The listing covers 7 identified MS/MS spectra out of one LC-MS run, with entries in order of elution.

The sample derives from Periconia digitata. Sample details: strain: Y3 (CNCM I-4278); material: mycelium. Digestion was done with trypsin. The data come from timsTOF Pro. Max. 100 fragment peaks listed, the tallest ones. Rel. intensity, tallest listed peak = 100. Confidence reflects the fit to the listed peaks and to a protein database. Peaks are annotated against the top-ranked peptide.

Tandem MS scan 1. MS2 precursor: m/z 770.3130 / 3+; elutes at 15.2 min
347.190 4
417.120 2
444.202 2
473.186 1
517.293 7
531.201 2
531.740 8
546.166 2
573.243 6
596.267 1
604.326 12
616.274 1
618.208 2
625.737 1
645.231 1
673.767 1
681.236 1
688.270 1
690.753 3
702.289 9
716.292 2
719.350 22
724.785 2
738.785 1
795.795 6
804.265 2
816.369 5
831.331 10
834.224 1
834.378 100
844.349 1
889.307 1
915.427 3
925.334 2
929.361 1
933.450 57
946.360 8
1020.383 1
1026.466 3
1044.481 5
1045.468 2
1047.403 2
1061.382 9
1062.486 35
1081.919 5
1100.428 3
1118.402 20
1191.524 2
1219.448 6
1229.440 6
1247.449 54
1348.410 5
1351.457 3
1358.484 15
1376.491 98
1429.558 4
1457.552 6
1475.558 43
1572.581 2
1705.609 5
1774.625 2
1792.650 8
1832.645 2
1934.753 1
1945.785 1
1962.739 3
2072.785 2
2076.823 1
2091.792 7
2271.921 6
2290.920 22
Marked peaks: 347.190 [y3 +EAK], 517.293 [y5 +GL], 604.326 [y6 +S], 719.350 [y7 +D], 834.378 [y8 +D], 933.450 [y9 +V], 1062.486 [y10 +E], 531.740 [y10++], 1191.524 [y11 +E], 596.267 [y11++], 444.202 [b4], 573.243 [b5 +E], 702.289 [b6 +E], 831.331 [b7 +E], 946.360 [b8 +D], 1061.382 [b9 +D], 531.201 [b9++], 1118.402 [b10 +G], 1247.449 [b11 +E], 1376.491 [b12 +E], 1475.558 [b13 +V], 795.795 [b14++ +D], 1705.609 [b15 +D], 1792.650 [b16 +S], 925.334 [b17++ +G], 1962.739 [b18 +L], 2091.792 [b19 +E], 1081.919 [b20++ +A], 816.369 [y8-H2O], 915.427 [y9-H2O], 1044.481 [y10-H2O], 1045.468 [y10-NH3], 616.274 [y12-NH3++], 1229.440 [b11-H2O], 1358.484 [b12-H2O], 1457.552 [b13-H2O], 1572.581 [b14-H2O], 1774.625 [b16-H2O], 1832.645 [b17-NH3], 1219.448 [a11], 1934.753 [a18], 417.120 [internal EDDG], 473.186 [internal EEVD]
Top candidate: KADEEEEDDGEEVDDSGLEAK [99%]
Formula: C91H141N23O47

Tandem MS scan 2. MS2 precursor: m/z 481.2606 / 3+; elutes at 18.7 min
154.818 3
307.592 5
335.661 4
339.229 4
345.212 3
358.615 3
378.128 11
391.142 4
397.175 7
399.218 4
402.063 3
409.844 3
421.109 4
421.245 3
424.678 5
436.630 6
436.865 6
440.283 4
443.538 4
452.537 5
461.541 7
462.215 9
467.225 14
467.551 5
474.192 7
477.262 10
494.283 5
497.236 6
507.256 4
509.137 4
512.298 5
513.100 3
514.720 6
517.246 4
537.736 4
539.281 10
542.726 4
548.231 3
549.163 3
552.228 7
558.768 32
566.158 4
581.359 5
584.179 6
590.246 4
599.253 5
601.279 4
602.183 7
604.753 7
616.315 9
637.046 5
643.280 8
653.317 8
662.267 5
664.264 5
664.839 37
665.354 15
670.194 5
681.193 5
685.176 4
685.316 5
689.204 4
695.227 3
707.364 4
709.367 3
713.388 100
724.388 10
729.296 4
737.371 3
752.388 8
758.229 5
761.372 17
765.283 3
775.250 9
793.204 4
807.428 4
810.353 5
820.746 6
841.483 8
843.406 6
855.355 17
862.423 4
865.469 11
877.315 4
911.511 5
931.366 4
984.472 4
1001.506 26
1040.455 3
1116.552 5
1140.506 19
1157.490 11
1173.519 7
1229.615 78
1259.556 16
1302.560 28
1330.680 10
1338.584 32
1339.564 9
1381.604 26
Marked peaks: 713.388 [y6], 841.483 [y7 +K], 421.245 [y7++], 1001.506 [y8 +C(+57.02)], 1116.552 [y9 +D], 558.768 [y9++], 1229.615 [y10 +I], 664.839 [y11++ +V], 984.472 [y8-NH3], 539.281 [internal PIQEA]
Top candidate: LVIDC(+57.02)KPIQEAR [90%]
Formula: C62H108N18O19S

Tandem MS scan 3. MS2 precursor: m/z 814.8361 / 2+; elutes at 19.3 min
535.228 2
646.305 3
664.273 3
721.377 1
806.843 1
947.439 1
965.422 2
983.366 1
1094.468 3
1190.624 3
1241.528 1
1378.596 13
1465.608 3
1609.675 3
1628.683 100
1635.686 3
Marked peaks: 646.305 [y6], 965.422 [y9 +FGD], 1094.468 [y10 +E], 1241.528 [y11 +F], 1378.596 [y12 +H], 1465.608 [y13 +S], 535.228 [b4], 664.273 [b5 +E], 1628.683 [p]
Top candidate: YSHFEFGDGEDTPK [90%]
Formula: C73H97N17O26

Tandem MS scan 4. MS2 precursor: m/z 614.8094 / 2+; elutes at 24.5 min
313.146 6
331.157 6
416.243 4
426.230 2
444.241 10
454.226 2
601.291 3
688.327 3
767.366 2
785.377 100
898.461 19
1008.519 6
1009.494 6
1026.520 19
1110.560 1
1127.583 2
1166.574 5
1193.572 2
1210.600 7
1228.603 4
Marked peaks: 454.226 [y4], 601.291 [y5 +F], 688.327 [y6 +S], 785.377 [y7 +P], 898.461 [y8 +I], 1026.520 [y9 +Q], 331.157 [b3 +TTQ], 444.241 [b4 +I], 767.366 [y7-H2O], 1008.519 [y9-H2O], 1009.494 [y9-NH3], 313.146 [b3-H2O], 426.230 [b4-H2O]
Top candidate: TTQIPSFGSYK [99%]
Formula: C56H85N13O18

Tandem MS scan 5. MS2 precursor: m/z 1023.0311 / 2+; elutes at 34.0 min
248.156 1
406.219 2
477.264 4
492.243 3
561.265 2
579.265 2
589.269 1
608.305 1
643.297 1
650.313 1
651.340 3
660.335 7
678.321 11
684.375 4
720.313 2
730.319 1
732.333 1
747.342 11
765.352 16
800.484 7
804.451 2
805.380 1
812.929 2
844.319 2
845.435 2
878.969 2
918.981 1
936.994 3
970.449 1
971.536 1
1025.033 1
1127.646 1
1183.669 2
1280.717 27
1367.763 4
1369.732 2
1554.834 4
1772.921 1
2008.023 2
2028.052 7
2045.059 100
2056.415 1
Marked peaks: 248.156 [y2 +TK], 477.264 [y5 +ATG], 800.484 [y8 +PLI], 1183.669 [y12], 1280.717 [y13 +P], 1367.763 [y14 +S], 684.375 [y14++], 812.929 [y16++ +AW], 936.994 [y18++ +TF], 492.243 [b5], 678.321 [b6 +W], 765.352 [b7 +S], 747.342 [b7-H2O], 2045.059 [p]
Top candidate: TATFAWSPGPTQPLIATGTK [90%]
Formula: C94H145N23O28

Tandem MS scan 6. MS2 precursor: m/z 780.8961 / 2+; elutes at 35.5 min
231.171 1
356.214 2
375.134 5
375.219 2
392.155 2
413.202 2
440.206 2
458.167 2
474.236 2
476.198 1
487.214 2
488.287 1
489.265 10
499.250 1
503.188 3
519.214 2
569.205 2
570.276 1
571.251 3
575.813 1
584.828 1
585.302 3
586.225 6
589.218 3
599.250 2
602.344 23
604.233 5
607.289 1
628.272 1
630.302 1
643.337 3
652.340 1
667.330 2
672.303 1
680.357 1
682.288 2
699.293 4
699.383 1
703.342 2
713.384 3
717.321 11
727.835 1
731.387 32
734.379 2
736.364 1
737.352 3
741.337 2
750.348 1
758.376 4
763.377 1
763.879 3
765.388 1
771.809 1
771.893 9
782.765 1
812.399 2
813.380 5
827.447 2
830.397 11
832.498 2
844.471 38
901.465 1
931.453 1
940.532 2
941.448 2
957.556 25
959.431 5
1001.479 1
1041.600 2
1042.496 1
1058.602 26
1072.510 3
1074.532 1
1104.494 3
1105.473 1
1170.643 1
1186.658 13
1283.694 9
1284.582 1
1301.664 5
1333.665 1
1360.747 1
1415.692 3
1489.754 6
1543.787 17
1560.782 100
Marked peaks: 375.219 [y3 +DLK], 489.265 [y4 +N], 602.344 [y5 +L], 731.387 [y6 +E], 844.471 [y7 +L], 957.556 [y8 +L], 1058.602 [y9 +T], 1186.658 [y10 +Q], 1301.664 [y11 +D], 1489.754 [y13 +GM], 375.134 [b4], 503.188 [b5 +Q], 604.233 [b6 +T], 717.321 [b7 +L], 830.397 [b8 +L], 959.431 [b9 +E], 1072.510 [b10 +L], 713.384 [y6-H2O], 827.447 [y7-NH3], 940.532 [y8-NH3], 584.828 [y10-H2O++], 1283.694 [y11-H2O], 1415.692 [y12-NH3], 736.364 [y13-H2O++], 586.225 [b6-H2O], 812.399 [b8-H2O], 813.380 [b8-NH3], 941.448 [b9-H2O], 1284.582 [b12-NH3], 931.453 [a9], 771.893 [p-H2O++], 1560.782 [p], 356.214 [internal LLE]
Top candidate: AGMDQTLLELNDLK [99%]
Formula: C66H113N17O24S

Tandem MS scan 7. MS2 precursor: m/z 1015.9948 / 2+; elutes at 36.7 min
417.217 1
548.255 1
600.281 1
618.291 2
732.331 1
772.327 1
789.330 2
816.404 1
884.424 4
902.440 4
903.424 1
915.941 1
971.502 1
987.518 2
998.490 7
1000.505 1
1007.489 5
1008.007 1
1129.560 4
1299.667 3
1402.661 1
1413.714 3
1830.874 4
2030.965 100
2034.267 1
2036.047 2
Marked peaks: 417.217 [y3 +QNR], 548.255 [y4 +M], 1129.560 [y9], 1299.667 [y11 +GL], 1413.714 [y12 +N], 1830.874 [y16], 915.941 [y16++], 618.291 [b6], 732.331 [b7 +N], 902.440 [b9 +GL], 600.281 [b6-H2O], 772.327 [b8-NH3], 884.424 [b9-H2O], 998.490 [b10-NH3], 1007.489 [p-NH3++]
Top candidate: TVC(+57.02)SGLNGLIPLEEMQNR [90%]
Formula: C84H143N25O29S2